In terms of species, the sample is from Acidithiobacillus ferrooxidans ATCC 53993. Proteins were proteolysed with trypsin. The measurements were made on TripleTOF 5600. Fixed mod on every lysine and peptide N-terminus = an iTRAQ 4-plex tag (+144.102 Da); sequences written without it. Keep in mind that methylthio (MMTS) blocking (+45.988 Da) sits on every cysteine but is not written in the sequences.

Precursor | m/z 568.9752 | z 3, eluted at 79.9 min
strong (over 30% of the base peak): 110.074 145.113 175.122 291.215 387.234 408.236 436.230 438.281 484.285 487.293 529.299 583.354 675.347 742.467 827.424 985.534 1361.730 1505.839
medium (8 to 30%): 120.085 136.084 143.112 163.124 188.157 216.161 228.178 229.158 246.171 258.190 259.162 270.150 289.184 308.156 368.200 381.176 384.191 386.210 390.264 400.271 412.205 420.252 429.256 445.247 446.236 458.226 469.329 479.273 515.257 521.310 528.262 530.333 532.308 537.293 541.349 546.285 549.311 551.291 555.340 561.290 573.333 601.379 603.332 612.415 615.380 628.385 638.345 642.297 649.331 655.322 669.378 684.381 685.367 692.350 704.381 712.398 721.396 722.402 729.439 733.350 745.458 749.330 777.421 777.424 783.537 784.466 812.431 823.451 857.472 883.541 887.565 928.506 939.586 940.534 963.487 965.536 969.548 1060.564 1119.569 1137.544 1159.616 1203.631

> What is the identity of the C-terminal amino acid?
Arginine, R.

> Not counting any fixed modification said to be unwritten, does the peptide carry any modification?
None.

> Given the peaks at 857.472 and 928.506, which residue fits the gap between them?
The gap is 71.034, which matches alanine (A), residue mass 71.037.

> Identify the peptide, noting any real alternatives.
LEPVHGADNVQILR [90%]

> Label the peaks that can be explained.
583.354 b4+, 985.534 y9+, 484.285 b3+, 742.467 y6+, 175.122 y1+, 387.234 b2+, 857.472 y7+, 1203.631 y11-H2O+, 777.424 b6+, 928.506 y8+, 963.487 b8+, 258.190 b1+